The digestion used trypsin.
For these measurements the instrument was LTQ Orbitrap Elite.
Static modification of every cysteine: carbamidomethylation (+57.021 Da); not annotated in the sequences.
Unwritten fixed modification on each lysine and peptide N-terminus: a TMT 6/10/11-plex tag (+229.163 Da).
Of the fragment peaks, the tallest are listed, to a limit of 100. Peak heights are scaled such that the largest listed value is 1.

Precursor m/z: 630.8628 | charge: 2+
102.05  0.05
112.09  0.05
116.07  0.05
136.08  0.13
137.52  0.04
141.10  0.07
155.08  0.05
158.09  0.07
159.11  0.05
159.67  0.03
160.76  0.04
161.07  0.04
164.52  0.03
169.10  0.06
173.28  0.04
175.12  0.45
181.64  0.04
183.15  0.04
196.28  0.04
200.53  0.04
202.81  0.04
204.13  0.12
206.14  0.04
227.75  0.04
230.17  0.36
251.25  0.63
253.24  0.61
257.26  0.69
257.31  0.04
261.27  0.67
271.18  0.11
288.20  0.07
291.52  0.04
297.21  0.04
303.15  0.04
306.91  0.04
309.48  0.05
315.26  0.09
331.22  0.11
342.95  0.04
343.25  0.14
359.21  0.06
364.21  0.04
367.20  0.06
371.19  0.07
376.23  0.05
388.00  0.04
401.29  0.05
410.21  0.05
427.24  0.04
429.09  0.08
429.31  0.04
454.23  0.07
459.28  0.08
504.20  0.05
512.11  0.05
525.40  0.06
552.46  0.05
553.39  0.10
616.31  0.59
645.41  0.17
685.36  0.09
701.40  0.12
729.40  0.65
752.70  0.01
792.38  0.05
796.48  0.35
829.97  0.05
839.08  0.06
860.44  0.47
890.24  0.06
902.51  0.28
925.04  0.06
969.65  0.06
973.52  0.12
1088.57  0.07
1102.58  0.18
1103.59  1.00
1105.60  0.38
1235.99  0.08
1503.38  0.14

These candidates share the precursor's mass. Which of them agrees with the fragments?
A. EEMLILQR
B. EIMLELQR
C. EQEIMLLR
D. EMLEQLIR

Answer: C
Matched b and y ions per candidate: 3 for A, 3 for B, 10 for C and 7 for D.

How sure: 98%
Annotation: imm E = 102.05 | imm R-17 = 112.09 | y1-17 = 158.09 | y1 = 175.12 | tag ion = 230.17 | y2-17 = 271.18 | y2 = 288.20 | a1 = 331.22 | b1 = 359.21 | int. QEI = 371.19 | y3 = 401.29 | a2 = 459.28 | b3 = 616.31 | y5 = 645.41 | a4 = 701.40 | b4 = 729.40 | b5 = 860.44 | y7 = 902.51 | b6 = 973.52